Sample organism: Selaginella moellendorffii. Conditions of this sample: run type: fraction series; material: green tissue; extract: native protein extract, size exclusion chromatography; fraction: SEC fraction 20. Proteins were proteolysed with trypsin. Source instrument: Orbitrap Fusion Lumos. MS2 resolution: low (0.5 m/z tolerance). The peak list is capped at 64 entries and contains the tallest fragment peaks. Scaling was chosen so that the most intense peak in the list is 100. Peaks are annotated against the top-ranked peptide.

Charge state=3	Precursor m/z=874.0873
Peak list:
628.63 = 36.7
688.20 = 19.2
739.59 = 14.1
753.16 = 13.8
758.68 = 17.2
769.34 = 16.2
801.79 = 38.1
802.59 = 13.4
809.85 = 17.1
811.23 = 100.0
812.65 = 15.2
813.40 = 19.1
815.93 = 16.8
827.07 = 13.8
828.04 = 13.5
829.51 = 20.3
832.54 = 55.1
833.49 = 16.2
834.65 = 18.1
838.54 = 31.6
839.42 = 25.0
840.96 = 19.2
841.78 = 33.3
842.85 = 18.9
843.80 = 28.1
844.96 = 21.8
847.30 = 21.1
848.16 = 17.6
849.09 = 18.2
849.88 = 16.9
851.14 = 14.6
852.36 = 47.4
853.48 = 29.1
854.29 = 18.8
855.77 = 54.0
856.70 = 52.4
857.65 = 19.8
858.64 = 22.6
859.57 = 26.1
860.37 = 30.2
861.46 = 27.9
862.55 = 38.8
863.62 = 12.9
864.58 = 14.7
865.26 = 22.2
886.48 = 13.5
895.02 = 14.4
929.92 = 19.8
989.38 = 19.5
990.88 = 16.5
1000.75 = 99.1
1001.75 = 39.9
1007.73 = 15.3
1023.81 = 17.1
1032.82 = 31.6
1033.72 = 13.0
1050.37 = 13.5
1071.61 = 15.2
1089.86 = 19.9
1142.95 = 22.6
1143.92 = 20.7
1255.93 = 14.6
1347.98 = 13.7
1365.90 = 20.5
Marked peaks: {"832.54": "y7", "1000.75": "y9", "1071.61": "y10", "628.63": "y12++", "1032.82": "y21++", "811.23": "b18++", "859.57": "b19++", "895.02": "b20++", "833.49": "y7 iso1", "1001.75": "y9 iso1"}
Putative peptide: ESGGLLSGGVHGQADPSAPAPGSEW(kyn)PR (prob. 35%)